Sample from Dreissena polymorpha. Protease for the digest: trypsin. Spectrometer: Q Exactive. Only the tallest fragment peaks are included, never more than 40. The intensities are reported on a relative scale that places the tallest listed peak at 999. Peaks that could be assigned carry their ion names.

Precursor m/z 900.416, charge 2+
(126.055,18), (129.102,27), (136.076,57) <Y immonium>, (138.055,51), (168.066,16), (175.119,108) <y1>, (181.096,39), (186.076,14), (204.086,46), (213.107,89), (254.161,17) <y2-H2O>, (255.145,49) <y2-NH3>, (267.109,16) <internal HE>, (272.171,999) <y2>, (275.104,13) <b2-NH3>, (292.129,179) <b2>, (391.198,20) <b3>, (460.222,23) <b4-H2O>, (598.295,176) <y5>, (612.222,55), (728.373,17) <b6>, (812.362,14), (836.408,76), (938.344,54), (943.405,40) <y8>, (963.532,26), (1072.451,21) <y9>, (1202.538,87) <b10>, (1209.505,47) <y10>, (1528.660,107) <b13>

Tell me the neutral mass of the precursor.
1798.817 Da, i.e. (m/z − 1.00728) × 2.

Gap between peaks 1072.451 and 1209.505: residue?
The gap amounts to 137.054; the matching residue is histidine (H) at residue mass 137.059.

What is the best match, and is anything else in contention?
1. YQVSIHETEDPNDPR | high, 99%

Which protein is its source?
Sodium/potassium-transporting ATPase subunit alpha (DPMN_079356, A0A9D3YSY5), residues 496 to 510.

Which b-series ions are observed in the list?
b2, b3, b6, b10 and b13.

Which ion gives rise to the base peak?
m/z 272.171 corresponds to y2, i.e. the last 2 residues (PR), charge 1+.